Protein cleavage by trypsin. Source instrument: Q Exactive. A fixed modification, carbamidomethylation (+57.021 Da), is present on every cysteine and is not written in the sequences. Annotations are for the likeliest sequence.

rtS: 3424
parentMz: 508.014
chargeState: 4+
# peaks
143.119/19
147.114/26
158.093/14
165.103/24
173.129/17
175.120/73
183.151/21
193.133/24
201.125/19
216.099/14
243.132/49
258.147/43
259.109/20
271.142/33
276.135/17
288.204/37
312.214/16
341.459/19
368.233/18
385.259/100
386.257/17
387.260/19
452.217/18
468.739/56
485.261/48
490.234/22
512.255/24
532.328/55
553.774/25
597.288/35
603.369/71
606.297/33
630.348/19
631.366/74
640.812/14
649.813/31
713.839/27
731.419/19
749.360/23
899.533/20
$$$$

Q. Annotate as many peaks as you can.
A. y1-17 (158.093), y1 (175.120), y3^2 (193.133), SQ internal (216.099), b4^2 (243.132), y2 (288.204), y3-17 (368.233), y3 (385.259), PPAAD internal (452.217), b9^2 (468.739), b4 (485.261), b10^2 (512.255), y4 (532.328), b11-18^2 (553.774), b12-18^2 (597.288), y5 (603.369), b12^2 (606.297), b13-18^2 (640.812), b13^2 (649.813), b14^2 (713.839), y6 (731.419), b15^2 (749.360)

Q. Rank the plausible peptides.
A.
1) GRRDPPAADSTSSQAFPLR [99%]